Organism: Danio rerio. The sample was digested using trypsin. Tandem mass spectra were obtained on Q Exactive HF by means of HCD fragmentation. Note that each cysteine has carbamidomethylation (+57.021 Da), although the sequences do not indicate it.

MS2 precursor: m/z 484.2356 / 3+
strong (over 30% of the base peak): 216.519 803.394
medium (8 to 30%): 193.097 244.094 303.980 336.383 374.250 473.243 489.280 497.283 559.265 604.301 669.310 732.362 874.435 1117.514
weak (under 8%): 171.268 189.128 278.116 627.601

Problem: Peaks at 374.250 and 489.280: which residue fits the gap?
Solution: They sit 115.030 apart, and that matches aspartate (D) (residue mass 115.027).

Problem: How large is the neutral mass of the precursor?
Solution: 1449.685 Da, the result of (m/z minus 1.00728) times 3.

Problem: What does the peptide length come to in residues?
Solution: 14 residues.

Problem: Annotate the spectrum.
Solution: 803.394 y7, 669.310 y13^2, 559.265 y11^2, 604.301 y5, 874.435 y8, 374.250 y3, 732.362 y6, 489.280 y4, 1117.514 y11, 244.094 int QD, 473.243 y9^2

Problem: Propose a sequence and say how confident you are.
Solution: IGYGDAAAQDDARK (prob. 99%)

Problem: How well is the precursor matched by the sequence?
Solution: +0.1 ppm, based on a calculated m/z of 484.2355.

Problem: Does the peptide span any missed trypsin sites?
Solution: After R13; 1 in total.

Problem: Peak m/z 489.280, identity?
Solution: At m/z 489.280 the ion is y4, which denotes the last 4 residues (DARK), charge 1+.